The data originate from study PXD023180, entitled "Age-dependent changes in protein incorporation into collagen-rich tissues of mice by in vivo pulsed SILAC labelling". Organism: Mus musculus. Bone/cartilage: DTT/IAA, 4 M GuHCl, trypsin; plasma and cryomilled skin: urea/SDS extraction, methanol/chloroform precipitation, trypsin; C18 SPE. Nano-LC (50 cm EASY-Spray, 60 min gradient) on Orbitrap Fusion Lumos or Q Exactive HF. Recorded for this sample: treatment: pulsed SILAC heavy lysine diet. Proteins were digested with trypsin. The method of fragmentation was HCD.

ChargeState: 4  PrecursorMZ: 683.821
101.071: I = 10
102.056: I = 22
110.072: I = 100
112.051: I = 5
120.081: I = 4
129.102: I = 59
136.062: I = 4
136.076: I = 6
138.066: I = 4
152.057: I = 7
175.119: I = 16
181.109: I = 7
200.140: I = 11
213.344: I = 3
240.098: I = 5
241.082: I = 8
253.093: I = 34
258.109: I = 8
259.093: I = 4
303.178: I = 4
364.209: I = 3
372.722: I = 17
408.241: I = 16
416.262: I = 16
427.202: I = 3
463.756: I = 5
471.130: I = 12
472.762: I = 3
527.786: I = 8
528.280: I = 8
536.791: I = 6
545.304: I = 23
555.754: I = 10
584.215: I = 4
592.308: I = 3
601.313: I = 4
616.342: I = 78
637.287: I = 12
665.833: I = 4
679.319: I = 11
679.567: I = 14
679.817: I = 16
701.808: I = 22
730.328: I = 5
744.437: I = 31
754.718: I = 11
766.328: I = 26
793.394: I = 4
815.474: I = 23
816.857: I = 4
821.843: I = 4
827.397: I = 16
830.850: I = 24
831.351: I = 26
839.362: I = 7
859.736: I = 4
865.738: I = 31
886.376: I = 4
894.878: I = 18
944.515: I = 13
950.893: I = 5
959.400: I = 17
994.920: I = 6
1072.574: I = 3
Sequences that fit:
1) HDCDLLREQYEEEQEAKAELQR (99%)
PTMs: none
Molecular formula: C113H178N34O43S
Calculated mass: 2731.2508 Da
Explained intensity: 85%
Backbone bonds with an ion: 18 of 21
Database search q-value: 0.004
Neutral mass: 2731.255 Da
Residues whose order the peaks leave open: C3-D4, L6-R7, E8-Q9
Peak assignments:
110.072	imm H
616.342	y5
253.093	b2
744.437	y6
865.738	y21+++
831.351	b13++ iso1
766.328	b12++
830.850	b13++
545.304	y4
815.474	y7
701.808	b11++
102.056	imm E
894.878	b14++
372.722	y6++
959.400	b15++
175.119	y1
827.397	y20+++
416.262	y3
408.241	y7++
679.817	precursor-NH3++++ iso1
679.567	precursor-NH3++++
944.515	y8
637.287	b10++
471.130	b4
754.718	y18+++
200.140	int. AK
101.071	imm Q
555.754	b9++
241.082	int. EE-H2O
528.280	y4-NH3
527.786	y9-H2O++
258.109	int. EQ
994.920	b16++
536.791	y9++
136.076	imm Y
463.756	y8-H2O++
240.098	int. EQ-H2O
950.893	b15-NH3++
259.093	int. EE
584.215	b5
303.178	y2
601.313	y10++
821.843	b13-H2O++
665.833	y11++
472.762	y8++
427.202	b7++
364.209	y6-NH3++
1072.574	y9
592.308	y10-H2O++